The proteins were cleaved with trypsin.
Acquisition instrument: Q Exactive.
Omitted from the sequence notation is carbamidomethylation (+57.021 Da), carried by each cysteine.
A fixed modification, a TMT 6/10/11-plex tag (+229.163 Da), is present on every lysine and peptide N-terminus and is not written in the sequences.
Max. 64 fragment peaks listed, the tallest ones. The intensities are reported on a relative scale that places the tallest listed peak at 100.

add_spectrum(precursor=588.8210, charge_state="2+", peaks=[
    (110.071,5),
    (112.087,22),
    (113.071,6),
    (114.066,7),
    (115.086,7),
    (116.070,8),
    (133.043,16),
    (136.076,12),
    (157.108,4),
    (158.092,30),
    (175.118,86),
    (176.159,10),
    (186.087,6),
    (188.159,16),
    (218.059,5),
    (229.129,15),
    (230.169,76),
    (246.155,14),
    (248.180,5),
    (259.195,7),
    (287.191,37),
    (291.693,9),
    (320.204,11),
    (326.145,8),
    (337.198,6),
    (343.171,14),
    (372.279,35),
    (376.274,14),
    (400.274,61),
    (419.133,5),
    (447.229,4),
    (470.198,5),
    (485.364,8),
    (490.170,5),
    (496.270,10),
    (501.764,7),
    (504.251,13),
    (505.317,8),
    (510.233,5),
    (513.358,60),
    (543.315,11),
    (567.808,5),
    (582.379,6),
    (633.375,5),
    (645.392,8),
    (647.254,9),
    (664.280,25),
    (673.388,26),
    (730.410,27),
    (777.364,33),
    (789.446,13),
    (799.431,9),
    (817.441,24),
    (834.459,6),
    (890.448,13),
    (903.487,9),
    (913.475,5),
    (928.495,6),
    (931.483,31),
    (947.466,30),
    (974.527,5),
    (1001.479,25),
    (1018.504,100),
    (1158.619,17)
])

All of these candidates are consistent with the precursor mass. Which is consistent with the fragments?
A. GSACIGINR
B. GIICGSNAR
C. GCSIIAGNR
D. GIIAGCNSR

Result: B, GIICGSNAR. Matched b and y ions by option: 3 for A, 14 for B, 5 for C and 7 for D.

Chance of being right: 99%
Identified fragments: 175.118 (y1), 246.155 (y2), 447.229 (y4), 504.251 (y5), 664.280 (y6), 777.364 (y7), 890.448 (y8), 287.191 (b1), 400.274 (b2), 513.358 (b3), 673.388 (b4), 730.410 (b5), 817.441 (b6), 931.483 (b7), 157.108 (y1-H2O), 158.092 (y1-NH3), 229.129 (y2-NH3), 343.171 (y3-NH3), 647.254 (y6-NH3), 799.431 (b6-H2O), 913.475 (b7-H2O), 259.195 (a1), 372.279 (a2), 485.364 (a3), 645.392 (a4), 789.446 (a6), 903.487 (a7), 186.087 (NA internal), 218.059 (CG internal), 419.133 (CGSN internal), 112.087 (imm R-NH3), 133.043 (imm C(cam)), 230.169 (whole tag)